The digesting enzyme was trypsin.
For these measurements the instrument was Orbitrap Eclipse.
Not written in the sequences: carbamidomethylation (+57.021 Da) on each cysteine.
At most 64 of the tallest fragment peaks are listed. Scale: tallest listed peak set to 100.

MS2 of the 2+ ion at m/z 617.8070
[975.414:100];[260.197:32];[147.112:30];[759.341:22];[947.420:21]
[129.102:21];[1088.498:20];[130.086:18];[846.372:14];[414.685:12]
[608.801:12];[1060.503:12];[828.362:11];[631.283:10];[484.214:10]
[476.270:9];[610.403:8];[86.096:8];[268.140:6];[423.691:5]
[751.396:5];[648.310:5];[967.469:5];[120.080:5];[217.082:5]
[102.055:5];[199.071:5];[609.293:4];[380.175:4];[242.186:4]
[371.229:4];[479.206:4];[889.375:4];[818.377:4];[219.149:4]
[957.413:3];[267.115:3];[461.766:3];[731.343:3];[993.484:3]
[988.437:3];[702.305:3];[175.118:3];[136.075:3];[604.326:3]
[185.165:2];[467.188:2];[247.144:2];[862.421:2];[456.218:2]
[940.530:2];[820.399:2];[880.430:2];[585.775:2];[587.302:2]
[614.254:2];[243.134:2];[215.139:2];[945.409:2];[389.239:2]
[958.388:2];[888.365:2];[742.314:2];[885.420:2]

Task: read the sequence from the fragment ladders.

With m/z 617.8070 and charge 2+, the precursor has a neutral mass of 1233.599 Da.

The y ladder begins at 19.018 (water plus a proton) and is read from the C-terminus:
y1 147.112: +128.094 = K
y2 260.197: +113.085 = L/I
y3 389.239: +129.042 = E
y4 476.270: +87.031 = S
y5 604.326: +128.056 = Q
y6 751.396: +147.070 = F
y8 967.469: +216.073 = a gap, perhaps D + T, or E + S
From the last y ion up to MH+: 267.14 = a gap, left open

Here is the b series, read from the N-terminus and starting from a proton (1.007):
b? 268.140: +267.133 = a gap, left open
b? 484.214: +216.074 = a gap, perhaps D + T, or E + S
b? 631.283: +147.069 = F
b? 759.341: +128.058 = Q
b? 846.372: +87.031 = S
b? 975.414: +129.042 = E
b? 1088.498: +113.084 = L/I
Mass difference, last b ion to MH+ minus H2O: 128.10 = K

Putting the steps together: [267.133 Da][216.074 Da]FQSELK. This is not a full sequence. L stands for leucine or isoleucine, which have the same mass.

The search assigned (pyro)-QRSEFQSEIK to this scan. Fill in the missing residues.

267.133 Da is (pyro)-QR, whose residues add up to 267.133.
216.074 Da is SE, whose residues add up to 216.075.
The peptide's calculated mass is 1233.599 Da.

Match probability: 99%
Labelled peaks:
| m/z | ion |
|---|---|
| 86.10 | L/I immonium |
| 102.06 | E immonium |
| 120.08 | F immonium |
| 129.10 | y1-H2O |
| 130.09 | y1-NH3 |
| 147.11 | y1 |
| 199.07 | internal-SE-H2O |
| 215.14 | internal-EI-CO |
| 217.08 | internal-SE |
| 242.19 | y2-H2O |
| 243.13 | internal-EI |
| 260.20 | y2 |
| 268.14 | b2 |
| 371.23 | y3-H2O |
| 380.18 | b6++ |
| 389.24 | y3 |
| 414.69 | b7-H2O++ |
| 423.69 | b7++ |
| 456.22 | a4 |
| 467.19 | b4-NH3 |
| 476.27 | y4 |
| 479.21 | b8-H2O++ |
| 484.21 | b4 |
| 587.30 | y5-NH3 |
| 604.33 | y5 |
| 608.80 | prec-H2O++ |
| 609.29 | prec-NH3++ |
| 614.25 | b5-NH3 |
| 631.28 | b5 |
| 731.34 | a6 |
| 742.31 | b6-NH3 |
| 751.40 | y6 |
| 759.34 | b6 |
| 818.38 | a7 |
| 828.36 | b7-H2O |
| 846.37 | b7 |
| 862.42 | y7-H2O |
| 947.42 | a8 |
| 957.41 | b8-H2O |
| 958.39 | b8-NH3 |
| 967.47 | y8 |
| 975.41 | b8 |
| 1060.50 | a9 |
| 1088.50 | b9 |